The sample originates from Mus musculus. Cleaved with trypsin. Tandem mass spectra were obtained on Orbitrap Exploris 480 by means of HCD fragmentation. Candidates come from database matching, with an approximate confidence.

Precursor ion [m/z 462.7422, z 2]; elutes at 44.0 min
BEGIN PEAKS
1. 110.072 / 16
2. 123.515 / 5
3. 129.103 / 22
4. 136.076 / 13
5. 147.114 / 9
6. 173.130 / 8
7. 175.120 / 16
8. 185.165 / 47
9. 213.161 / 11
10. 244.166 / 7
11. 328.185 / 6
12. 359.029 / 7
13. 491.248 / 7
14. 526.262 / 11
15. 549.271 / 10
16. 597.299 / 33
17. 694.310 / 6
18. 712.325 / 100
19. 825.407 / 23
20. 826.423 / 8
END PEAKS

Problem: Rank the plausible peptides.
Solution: VLDATSYR
Estimated probability: 0.99

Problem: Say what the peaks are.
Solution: 712.325 = y6; 185.165 = a2; 597.299 = y5; 825.407 = y7; 175.120 = y1; 136.076 = imm(Y); 526.262 = y4; 213.161 = b2; 694.310 = y6-H2O; 328.185 = b3

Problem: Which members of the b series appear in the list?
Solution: b2 and b3.

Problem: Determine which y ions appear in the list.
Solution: y1, y4, y5, y6 and y7.